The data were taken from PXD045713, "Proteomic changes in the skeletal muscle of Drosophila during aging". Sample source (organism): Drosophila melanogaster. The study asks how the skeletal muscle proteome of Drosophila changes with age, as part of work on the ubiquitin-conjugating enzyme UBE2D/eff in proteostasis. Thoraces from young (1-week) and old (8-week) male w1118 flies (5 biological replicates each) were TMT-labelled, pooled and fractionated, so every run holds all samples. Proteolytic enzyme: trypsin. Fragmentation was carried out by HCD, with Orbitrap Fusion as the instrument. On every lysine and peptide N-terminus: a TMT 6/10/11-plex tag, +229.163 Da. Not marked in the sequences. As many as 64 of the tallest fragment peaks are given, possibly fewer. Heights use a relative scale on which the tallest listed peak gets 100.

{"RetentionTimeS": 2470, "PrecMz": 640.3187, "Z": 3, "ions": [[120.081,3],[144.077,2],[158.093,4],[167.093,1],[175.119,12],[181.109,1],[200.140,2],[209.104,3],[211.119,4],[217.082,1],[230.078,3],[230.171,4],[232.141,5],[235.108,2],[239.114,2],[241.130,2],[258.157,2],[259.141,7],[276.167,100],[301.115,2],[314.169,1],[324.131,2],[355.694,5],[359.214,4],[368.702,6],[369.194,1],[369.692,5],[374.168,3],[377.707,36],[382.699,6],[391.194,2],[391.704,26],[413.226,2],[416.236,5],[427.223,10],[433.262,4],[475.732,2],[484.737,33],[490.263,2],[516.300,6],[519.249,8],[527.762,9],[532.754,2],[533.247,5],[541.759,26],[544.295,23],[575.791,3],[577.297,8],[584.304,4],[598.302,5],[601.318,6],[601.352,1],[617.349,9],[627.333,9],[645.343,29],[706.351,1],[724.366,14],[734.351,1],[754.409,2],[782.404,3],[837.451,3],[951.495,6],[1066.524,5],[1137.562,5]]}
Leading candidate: EGQTHADNIFSVDTR (very high)
Modified residues: only the fixed ones
Formula: C78[13C]4H128N23[15N]O29
Calculated mass: 1917.9384 Da
Error: -2.1 ppm
Explained intensity: 79%
Precursor neutral mass: 1917.934 Da
Order not fixed by the main ion series: none
Peak labels: 175.119 (y1); 276.167 (y2); 391.194 (y3); 490.263 (y4); 577.297 (y5); 724.366 (y6); 837.451 (y7); 951.495 (y8); 1066.524 (y9); 1137.562 (y10); 359.214 (b1); 416.236 (b2); 544.295 (b3); 645.343 (b4); 782.404 (b5); 391.704 (b5^2+); 427.223 (b6^2+); 484.737 (b7^2+); 541.759 (b8^2+); 598.302 (b9^2+); 158.093 (y1-NH3); 258.157 (y2-H2O); 259.141 (y2-NH3); 374.168 (y3-NH3); 706.351 (y6-H2O); 627.333 (b4-H2O); 382.699 (b5-H2O^2+); 475.732 (b7-H2O^2+); 532.754 (b8-H2O^2+); 533.247 (b8-NH3^2+); 516.300 (a3); 617.349 (a4); 754.409 (a5); 181.109 (internal-HA-CO); 209.104 (internal-HA); 211.119 (internal-TH-CO); 217.082 (internal-DT); 230.078 (internal-DN); 235.108 (internal-FS); 239.114 (internal-TH); 301.115 (internal-ADN); 324.131 (internal-HAD); 120.081 (F immonium); 230.171 (intact tag)